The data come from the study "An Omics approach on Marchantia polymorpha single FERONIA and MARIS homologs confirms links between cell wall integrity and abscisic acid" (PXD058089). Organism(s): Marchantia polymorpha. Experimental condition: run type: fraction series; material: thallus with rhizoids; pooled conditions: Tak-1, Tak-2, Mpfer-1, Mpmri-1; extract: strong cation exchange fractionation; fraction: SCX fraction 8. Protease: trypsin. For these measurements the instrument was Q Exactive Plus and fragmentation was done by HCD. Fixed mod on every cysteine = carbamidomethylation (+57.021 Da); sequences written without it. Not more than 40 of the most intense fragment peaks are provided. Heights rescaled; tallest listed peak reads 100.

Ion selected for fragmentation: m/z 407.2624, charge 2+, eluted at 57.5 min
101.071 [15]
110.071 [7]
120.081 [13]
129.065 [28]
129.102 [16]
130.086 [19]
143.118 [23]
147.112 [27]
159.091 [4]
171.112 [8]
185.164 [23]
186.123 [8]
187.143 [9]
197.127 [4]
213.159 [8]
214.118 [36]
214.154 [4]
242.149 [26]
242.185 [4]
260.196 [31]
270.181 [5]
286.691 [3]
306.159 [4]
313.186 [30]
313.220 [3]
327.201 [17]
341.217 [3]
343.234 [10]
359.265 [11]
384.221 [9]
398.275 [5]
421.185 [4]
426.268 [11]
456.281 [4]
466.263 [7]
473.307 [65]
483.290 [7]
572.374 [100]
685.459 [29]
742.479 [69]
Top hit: AGLVNVLK
P(correct): 99%
Chemical formula: C37H68N10O10
Monoisotopic mass: 812.5120 Da
Bond coverage: 7 of 7
Observed mass: 812.510 Da
Fragment annotation: 572.37 (y5), 742.48 (y7), 473.31 (y4), 214.12 (VN internal), 260.20 (y2), 313.19 (VNV internal), 685.46 (y6), 129.07 (b2), 147.11 (y1), 242.15 (b3), 185.16 (LV-CO internal), 143.12 (GL-CO internal), 130.09 (y1-NH3), 327.20 (LVN internal), 129.10 (y1-H2O), 101.07 (a2), 426.27 (LVNV internal), 359.27 (y3), 343.23 (y6²⁺), 384.22 (GLVN internal), 213.16 (LV internal), 186.12 (VN-CO internal), 171.11 (GL internal), 270.18 (GLV internal), 242.19 (y2-H2O), 214.15 (a3), 456.28 (y4-NH3), 313.22 (a4), 341.22 (b4), 286.69 (y5²⁺)